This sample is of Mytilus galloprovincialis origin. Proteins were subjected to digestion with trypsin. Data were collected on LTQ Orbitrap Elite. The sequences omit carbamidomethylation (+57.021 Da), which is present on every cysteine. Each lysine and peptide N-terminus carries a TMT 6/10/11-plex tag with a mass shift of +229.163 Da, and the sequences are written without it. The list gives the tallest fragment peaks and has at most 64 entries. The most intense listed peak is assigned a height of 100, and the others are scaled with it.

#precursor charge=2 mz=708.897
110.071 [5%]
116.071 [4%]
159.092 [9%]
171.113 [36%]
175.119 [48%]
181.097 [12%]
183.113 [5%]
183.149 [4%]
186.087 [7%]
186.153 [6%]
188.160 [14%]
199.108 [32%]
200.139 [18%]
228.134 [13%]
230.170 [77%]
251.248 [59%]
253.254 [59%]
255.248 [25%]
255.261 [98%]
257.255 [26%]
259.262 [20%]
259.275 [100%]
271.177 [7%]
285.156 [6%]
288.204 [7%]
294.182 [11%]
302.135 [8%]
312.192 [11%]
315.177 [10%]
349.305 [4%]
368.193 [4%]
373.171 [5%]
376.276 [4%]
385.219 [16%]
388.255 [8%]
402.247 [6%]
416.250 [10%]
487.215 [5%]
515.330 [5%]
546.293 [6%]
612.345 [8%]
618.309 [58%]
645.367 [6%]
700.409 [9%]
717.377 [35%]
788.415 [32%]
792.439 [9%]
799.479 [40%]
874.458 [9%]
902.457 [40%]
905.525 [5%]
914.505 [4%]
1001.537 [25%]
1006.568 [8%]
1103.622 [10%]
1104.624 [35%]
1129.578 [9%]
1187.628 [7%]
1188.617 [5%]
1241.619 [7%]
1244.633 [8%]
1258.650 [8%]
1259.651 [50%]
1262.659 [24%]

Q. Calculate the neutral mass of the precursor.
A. Using (m/z − 1.00728) × 2, the mass is 1415.779 Da.

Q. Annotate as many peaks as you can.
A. 175.12 y1 +R | 288.20 y2 +I | 402.25 y3 +N | 515.33 y4 +I | 700.41 y6 +AN | 799.48 y7 +V | 914.51 y8 +D | 1001.54 y9 +S | 416.25 b1 +W | 618.31 b3 +SD | 717.38 b4 +V | 788.42 b5 +A | 902.46 b6 +N | 1129.58 b8 +IN | 271.18 y2-NH3 | 385.22 y3-NH3 | 612.35 y5-NH3 | 388.26 a1 | 874.46 a6 | 285.16 internal VAN | 302.14 internal SDV | 373.17 internal SDVA | 159.09 W immonium | 230.17 intact tag

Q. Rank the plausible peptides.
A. WSDVANINIR (very strong)